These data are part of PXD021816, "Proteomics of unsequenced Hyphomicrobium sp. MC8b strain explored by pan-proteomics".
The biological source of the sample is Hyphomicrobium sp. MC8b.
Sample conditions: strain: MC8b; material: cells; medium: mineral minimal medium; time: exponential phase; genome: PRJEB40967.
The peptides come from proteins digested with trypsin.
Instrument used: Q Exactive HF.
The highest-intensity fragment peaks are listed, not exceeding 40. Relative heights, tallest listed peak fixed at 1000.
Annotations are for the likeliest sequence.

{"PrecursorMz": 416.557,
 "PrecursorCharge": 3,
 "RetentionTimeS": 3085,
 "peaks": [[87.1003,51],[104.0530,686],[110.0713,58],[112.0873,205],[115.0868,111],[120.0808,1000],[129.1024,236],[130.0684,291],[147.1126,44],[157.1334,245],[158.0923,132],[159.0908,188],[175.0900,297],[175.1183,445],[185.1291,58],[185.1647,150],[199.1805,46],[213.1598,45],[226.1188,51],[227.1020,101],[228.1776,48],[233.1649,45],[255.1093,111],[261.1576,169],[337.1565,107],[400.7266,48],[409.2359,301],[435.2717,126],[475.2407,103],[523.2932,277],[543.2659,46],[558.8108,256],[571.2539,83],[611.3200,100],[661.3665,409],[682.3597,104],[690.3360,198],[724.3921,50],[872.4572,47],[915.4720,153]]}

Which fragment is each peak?
imm. M (104.05) | imm. R-NH3 (112.09) | imm. F (120.08) | int(AL-CO) (157.13) | y1-NH3 (158.09) | a2 (175.09) | y1 (175.12) | int(AL) (185.13) | int(PE) (227.10) | int(LF-CO) (233.16) | int(LF) (261.16) | y6-NH3^2 (400.73) | y6^2 (409.24) | y3 (435.27) | y8^2 (523.29) | y9^2 (558.81) | y5 (661.37) | y7-NH3 (915.47)

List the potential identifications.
{"MALDRPELFR": "99%"}